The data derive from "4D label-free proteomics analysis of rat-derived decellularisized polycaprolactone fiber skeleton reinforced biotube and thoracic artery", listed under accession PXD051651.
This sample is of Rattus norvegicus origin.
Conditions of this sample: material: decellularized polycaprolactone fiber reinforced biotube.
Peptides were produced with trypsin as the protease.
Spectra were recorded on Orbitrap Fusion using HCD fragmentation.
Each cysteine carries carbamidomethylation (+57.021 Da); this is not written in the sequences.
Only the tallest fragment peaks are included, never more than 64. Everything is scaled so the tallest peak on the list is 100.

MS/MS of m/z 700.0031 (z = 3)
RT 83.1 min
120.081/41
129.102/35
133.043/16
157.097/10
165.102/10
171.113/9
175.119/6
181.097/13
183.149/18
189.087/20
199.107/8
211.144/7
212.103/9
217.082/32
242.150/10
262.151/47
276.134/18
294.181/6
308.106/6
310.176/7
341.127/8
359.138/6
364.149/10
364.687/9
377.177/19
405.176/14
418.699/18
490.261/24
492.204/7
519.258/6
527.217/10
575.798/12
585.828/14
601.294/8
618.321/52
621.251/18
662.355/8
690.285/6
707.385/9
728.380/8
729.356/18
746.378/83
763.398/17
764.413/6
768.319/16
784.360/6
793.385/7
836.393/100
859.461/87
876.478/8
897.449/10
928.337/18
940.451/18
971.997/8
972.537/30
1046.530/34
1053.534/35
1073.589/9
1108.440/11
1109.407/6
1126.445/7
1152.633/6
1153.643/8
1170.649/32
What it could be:
1) SEFQEFCPTILQQLDSR	0.99
Monoisotopic mass: 2096.9837 Da | Share of listed intensity explained: 61% | Bonds covered: 15 of 16 | Organism: Rattus norvegicus
Ions assigned: y7 at 859.461 | y6 at 746.378 | y5 at 618.321 | y2 at 262.151 | imm(F) at 120.081 | b2 at 217.082 | y10 at 1170.649 | y8 at 972.537 | y4 at 490.261 | a2 at 189.087 | y3 at 377.177 | int(FQ) at 276.134 | b5 at 621.251 | y6-17 at 729.356 | imm(C(cam)) at 133.043 | b6 at 768.319 | y10^2 at 585.828 | int(EFQ) at 405.176 | int(PT-18) at 181.097 | b9-18 at 1108.440 | int(LQ) at 242.150 | b3 at 364.149 | y6-18^2 at 364.687 | int(PT-28) at 171.113 | y9 at 1073.589 | int(CPT-18) at 341.127 | int(PT) at 199.107 | y10-18 M+1 at 1153.643 | y5-17 at 601.294 | b9 at 1126.445 | b4 at 492.204 | int(FC) at 308.106 | y10-18 at 1152.633 | y1 at 175.119 | int(CPT) at 359.138
Apparently also in the isolation window: GVSSPDHIFLPIPNWEYK/3 at m/z 700.36, with b2 at 157.097 | y2 at 310.176 | b8 at 793.385 | y6 at 836.393 | b9 at 940.451 | y8 at 1046.530 | b10 at 1053.534